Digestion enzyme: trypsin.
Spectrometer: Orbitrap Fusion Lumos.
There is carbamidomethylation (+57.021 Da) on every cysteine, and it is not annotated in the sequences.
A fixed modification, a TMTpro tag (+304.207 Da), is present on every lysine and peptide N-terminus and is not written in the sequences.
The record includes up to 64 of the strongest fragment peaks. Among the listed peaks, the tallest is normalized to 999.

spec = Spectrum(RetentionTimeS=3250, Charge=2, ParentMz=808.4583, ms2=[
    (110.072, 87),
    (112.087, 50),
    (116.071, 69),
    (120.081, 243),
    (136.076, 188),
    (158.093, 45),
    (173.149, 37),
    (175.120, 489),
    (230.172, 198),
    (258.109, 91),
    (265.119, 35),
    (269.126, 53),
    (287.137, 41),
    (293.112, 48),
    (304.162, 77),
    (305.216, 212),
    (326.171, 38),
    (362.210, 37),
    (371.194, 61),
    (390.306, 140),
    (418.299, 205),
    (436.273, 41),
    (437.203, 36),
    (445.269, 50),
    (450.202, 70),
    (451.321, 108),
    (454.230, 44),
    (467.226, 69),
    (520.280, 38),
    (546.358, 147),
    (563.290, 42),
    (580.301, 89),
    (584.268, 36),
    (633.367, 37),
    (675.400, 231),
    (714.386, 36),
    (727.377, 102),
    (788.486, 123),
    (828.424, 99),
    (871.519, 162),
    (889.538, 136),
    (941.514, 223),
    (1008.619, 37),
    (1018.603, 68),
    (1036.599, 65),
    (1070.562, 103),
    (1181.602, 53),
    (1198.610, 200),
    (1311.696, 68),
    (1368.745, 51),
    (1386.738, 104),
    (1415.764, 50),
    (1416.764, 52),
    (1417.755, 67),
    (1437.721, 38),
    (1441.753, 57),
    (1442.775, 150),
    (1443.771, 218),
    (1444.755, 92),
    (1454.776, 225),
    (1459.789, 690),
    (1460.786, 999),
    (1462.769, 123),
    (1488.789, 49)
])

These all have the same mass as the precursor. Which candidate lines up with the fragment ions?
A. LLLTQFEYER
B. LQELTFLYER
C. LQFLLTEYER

(B)
The b and y ion matches total 5 for A, 14 for B and 7 for C.

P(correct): 0.99
Identified fragments: y1 (175.120), y2 (304.162), y3 (467.226), y5 (727.377), y6 (828.424), y7 (941.514), y8 (1070.562), y9 (1198.610), b1 (418.299), b2 (546.358), b3 (675.400), b4 (788.486), b5 (889.538), b6 (1036.599), y1-NH3 (158.093), y2-NH3 (287.137), y3-NH3 (450.202), y4-NH3 (563.290), b5-H2O (871.519), b6-H2O (1018.603), a1 (390.306), internal-QE (258.109), internal-YE-CO (265.119), internal-YE (293.112), internal-LTF (362.210), internal-QEL (371.194), imm. R-NH3 (112.087), imm. F (120.081), imm. Y (136.076), whole tag (305.216)